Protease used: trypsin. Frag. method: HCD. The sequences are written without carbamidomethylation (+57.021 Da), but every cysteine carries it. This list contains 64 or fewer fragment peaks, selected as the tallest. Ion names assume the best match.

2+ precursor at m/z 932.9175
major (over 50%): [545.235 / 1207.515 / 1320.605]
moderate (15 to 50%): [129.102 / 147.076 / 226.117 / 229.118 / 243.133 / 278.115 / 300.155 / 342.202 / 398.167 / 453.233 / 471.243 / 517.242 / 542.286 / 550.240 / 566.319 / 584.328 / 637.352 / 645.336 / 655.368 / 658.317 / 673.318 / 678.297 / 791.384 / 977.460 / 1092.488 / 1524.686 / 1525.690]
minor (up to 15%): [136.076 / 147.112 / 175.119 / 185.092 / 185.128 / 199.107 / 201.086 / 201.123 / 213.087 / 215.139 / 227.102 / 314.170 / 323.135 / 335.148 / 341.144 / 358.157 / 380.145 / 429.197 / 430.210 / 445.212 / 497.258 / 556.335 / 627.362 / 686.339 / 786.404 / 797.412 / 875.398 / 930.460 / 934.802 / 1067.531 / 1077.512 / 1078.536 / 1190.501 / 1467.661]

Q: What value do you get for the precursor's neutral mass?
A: Multiplying (m/z − 1.00728) by 2 gives a neutral mass of 1863.820 Da.

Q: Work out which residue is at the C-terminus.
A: That is arginine (R).

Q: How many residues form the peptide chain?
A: The peptide is 15 residues long.

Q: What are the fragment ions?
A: y1 = 175.119, a2 = 185.092, IN[Deamidated]-28 internal = 201.123, b2 = 213.087, PQ internal = 226.117, IN[Deamidated] internal = 229.118, b3-18 = 323.135, y2 = 335.148, b3 = 341.144, b4 = 398.167, PQGF internal = 430.210, a5 = 517.242, b5 = 545.235, y4 = 550.240, b6 = 658.317, y5 = 678.297, y6 = 791.384, y14^2 = 875.398, y7 = 977.460, y8 = 1092.488, y9 = 1207.515, y10 = 1320.605, y11 = 1467.661, y12 = 1524.686, y12+i = 1525.690

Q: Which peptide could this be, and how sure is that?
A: DPQGFIN[Deamidated]DWLQSQCR (99%)